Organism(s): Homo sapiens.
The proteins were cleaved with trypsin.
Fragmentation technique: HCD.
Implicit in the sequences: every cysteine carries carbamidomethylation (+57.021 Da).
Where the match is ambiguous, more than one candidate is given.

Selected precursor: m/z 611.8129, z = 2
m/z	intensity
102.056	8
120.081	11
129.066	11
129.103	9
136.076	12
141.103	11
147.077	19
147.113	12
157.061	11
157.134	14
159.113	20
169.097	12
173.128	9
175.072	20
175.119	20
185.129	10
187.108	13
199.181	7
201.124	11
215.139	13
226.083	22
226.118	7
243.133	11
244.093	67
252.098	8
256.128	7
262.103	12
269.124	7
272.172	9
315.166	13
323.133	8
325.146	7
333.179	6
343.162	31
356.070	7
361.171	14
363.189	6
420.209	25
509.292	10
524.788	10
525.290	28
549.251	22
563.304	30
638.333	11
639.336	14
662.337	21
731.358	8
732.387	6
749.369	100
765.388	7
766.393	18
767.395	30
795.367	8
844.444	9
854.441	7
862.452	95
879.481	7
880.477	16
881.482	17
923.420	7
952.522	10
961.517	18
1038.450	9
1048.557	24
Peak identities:
mz,ion
147.113,y1 +K
363.189,y3 +SE
420.209,y4 +G
549.251,y5 +E
662.337,y6 +L
749.369,y7 +S
862.452,y8 +L
961.517,y9 +V
1048.557,y10 +S
524.788,y10^2
175.072,b2 +SS
262.103,b3 +S
361.171,b4 +V
129.103,y1-H2O
731.358,y7-H2O
844.444,y8-H2O
157.061,b2-H2O
244.093,b3-H2O
343.162,b4-H2O
147.077,a2
333.179,a4
159.113,internal-SV-CO
169.097,internal-SV-H2O
173.128,internal-LS-CO
187.108,internal-SV
201.124,internal-LS
215.139,internal-LE-CO
243.133,internal-LE
102.056,Imm-E
Best match: SSSVLSLEGSEK - 0.99
Formula: C50H87N13O22; Monoisotopic mass: 1221.6089 Da; Precursor error: +1.9 ppm; Matched intensity: 60%; Cleavages seen: 9 of 11; Taxon: Homo sapiens; Observed mass: 1221.611 Da